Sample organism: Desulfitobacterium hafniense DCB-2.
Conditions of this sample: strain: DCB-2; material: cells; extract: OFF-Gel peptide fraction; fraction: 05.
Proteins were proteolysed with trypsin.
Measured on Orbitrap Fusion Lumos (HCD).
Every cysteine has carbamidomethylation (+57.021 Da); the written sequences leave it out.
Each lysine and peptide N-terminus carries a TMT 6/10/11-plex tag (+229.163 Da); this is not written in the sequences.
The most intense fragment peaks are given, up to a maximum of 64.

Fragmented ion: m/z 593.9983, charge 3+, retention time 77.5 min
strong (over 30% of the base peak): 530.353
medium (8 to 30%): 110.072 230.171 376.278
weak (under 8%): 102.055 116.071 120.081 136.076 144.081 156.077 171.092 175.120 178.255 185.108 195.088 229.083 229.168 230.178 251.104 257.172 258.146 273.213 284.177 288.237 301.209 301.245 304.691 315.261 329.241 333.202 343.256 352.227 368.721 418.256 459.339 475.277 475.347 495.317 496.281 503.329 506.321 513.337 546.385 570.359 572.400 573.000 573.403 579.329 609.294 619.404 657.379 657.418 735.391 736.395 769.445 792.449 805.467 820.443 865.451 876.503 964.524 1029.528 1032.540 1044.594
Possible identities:
* IYITEDM[Oxidation]VGHK	almost certain, 99%
Mods: oxidation on M7 | Bonds covered: 7 of 10 | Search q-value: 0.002 | Protein: Small ribosomal subunit protein uS19 (rpsS, B8G1X0) | Position in protein: 60-70 | Organism: Desulfitobacterium hafniense | Precursor neutral mass: 1778.973 Da | Residues the ladder does not order: T4-D6, M7-V8
Peak labels:
102.06  immonium E
110.07  immonium H
136.08  immonium Y
230.17  intact tag
257.17  y2++
315.26  a1
343.26  b1
376.28  y1
506.32  b2
513.34  y2
570.36  y3
619.40  b3
964.52  b6